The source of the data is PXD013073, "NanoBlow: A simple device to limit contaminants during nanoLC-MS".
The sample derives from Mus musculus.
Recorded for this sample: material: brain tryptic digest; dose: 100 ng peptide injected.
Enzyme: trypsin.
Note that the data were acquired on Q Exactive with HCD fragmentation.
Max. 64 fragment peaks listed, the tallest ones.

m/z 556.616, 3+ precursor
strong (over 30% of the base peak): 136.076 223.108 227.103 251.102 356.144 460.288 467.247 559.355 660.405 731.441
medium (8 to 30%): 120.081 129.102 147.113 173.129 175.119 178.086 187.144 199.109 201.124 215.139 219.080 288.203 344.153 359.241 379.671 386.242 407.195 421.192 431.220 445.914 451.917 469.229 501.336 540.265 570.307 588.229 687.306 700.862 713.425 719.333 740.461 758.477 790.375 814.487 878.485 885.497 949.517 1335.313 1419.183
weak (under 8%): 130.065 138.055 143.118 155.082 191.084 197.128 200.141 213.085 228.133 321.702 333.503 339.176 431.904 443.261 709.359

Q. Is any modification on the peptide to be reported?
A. Yes. On the peptide: oxidation on M8.

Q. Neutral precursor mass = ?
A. Mass (neutral) 1666.826 Da, computed as (m/z − 1.00728) × 3.

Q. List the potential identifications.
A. YSPEEIAM(ox)ATVTALR
Posterior probability: 0.99

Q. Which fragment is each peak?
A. {"y1": 175.119, "y2": 288.203, "y3": 359.241, "y4": 460.288, "y5": 559.355, "y6": 660.405, "y7": 731.441, "y8": 878.485, "y9": 949.517, "y13^2": 709.359, "b2": 251.102, "b6": 719.333, "b7": 790.375, "y4-17": 443.261, "y6-18^2": 321.702, "y7-18": 713.425, "y13-17^2": 700.862, "b5-18": 588.229, "a2": 223.108, "internal TV-28": 173.129, "internal AM(ox)-28": 191.084, "internal PE-28": 199.109, "internal TV": 201.124, "internal AM(ox)": 219.080, "internal PE": 227.103, "internal PEE": 356.144, "internal PEEI": 469.229, "internal PEEIA": 540.265, "internal PEEIAM(ox)": 687.306, "immonium Y": 136.076}

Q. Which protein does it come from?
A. Fructose-bisphosphate aldolase C (Aldoc, P05063), residues 244 to 258.

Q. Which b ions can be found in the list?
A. b2, b6 and b7.

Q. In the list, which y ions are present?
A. y1, y2, y3, y4, y5, y6, y7, y8, y9 and y13.